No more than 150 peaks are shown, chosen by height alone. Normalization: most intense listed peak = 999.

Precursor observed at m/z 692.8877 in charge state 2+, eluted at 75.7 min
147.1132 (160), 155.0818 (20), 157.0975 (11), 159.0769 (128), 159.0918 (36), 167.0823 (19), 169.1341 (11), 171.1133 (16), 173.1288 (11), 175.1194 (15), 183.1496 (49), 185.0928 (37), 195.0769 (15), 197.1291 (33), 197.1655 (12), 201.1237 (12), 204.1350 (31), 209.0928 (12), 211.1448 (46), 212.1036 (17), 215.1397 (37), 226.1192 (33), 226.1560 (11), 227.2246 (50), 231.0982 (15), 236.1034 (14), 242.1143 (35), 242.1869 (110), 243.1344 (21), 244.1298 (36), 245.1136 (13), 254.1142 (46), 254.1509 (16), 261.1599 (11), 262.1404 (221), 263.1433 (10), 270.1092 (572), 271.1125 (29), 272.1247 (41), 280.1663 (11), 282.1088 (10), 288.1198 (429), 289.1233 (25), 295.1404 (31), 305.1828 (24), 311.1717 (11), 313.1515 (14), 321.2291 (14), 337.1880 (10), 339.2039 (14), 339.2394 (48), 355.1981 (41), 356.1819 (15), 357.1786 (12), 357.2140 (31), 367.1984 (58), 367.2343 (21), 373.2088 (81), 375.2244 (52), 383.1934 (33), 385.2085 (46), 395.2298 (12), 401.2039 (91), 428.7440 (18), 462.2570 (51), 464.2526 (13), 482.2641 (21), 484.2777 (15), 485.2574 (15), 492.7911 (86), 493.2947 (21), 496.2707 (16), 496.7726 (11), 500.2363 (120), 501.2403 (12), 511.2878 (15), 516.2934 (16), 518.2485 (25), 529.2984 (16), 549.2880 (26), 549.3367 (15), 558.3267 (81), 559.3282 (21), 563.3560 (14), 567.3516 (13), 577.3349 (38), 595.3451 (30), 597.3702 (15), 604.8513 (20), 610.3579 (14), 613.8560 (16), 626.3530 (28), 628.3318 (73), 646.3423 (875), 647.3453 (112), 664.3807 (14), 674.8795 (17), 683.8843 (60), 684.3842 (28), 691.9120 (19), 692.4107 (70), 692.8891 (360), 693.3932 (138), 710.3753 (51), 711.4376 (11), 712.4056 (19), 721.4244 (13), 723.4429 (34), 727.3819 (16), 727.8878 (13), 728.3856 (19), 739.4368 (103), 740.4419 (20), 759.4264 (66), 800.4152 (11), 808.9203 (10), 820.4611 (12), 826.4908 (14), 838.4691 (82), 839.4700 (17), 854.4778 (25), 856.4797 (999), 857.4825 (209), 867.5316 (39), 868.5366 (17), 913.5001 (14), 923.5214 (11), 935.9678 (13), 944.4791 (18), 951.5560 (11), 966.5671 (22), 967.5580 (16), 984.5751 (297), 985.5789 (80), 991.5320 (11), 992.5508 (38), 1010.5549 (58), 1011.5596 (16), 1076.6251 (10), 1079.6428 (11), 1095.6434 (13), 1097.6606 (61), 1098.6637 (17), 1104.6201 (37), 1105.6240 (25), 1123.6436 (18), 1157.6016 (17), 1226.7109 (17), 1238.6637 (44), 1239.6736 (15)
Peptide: TEGLSALPLAGLDK (0.99)
Molecular formula: C61H105N15O21; Explained intensity: 39%; Backbone bonds with an ion: 7 of 13; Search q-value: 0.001; Source protein: Methyl-CpG-binding domain protein 6 (mbd6, X1WFM6); Observed mass: 1383.761 Da; Residues the ladder does not order: T1-E2, S5-L7, P8-G11
What each peak is:
ion	m/z
b3-H2O	270.1092
b3	288.1198
precursor^2	692.8891
y10	984.5751
y2	262.1404
y1	147.1132
precursor^2 13C	693.3932
b4	401.2039
y10^2	492.7911
a4	373.2088
y10 13C	985.5789
y11	1097.6606
precursor-H2O^2	683.8843
b11	1010.5549
y3	375.2244
b13	1238.6637
b11-H2O	992.5508
y2-H2O	244.1298
b4-H2O	383.1934
y7^2	357.2140
b3-H2O 13C	271.1125
precursor-H2O^2 13C	684.3842
b3 13C	289.1233
y10-H2O	966.5671
y10^2 13C	493.2947
b12	1123.6436
y11 13C	1098.6637
b11 13C	1011.5596
y10-NH3^2	484.2777
y11^2	549.3367
b2	231.0982
b13 13C	1239.6736
internal-PLAG	339.2039
y2-NH3	245.1136
a12	1095.6434
internal-AGLD	357.1786
y11-H2O	1079.6428
y2 13C	263.1433

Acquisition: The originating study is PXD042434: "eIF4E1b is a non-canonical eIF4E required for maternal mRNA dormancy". The sample material stems from Danio rerio. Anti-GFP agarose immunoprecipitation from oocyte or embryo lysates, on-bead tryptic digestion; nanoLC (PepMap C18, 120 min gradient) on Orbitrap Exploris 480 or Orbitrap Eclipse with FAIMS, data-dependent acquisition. Enzyme used for proteolysis: trypsin. The fragments were produced by HCD.